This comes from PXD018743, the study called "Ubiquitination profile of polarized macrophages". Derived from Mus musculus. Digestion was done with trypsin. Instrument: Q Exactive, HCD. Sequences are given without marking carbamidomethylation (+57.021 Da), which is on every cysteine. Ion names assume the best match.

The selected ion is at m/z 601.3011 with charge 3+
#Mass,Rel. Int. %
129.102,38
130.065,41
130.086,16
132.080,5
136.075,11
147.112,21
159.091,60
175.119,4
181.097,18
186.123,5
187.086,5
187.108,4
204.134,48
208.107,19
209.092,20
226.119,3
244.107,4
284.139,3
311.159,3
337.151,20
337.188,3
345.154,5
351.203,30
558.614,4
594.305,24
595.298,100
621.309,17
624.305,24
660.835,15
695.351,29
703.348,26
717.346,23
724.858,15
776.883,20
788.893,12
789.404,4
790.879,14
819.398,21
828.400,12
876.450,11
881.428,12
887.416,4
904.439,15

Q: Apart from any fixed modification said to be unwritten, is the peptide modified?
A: Modifications to report: none.

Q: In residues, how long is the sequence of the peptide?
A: Peptide length = 14 residues.

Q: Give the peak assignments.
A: 595.298 precursor-H2O+++, 159.091 Imm-W, 204.134 y2+, 129.102 y1-H2O+, 351.203 y3+, 695.351 y6+, 594.305 y5+, 624.305 b10-H2O++, 717.346 b11-H2O++, 147.112 y1+, 819.398 b13-H2O++, 209.092 b2-NH3+, 337.151 b3-NH3+, 208.107 b2-H2O+, 621.309 b5-NH3+, 130.086 y1-NH3+, 724.858 y11++, 904.439 b7-NH3+, 660.835 y10++, 790.879 b12-H2O++, 881.428 y7+, 788.893 y12++, 828.400 b13++, 186.123 y2-H2O+, 345.154 WTG internal, 187.108 y2-NH3+, 244.107 GW internal, 558.614 y13+++, 226.119 b2+, 311.159 b5-NH3++, 284.139 PW internal

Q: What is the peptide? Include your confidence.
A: {"QPQQRPWWTGWFGK": "near certain, 99%"}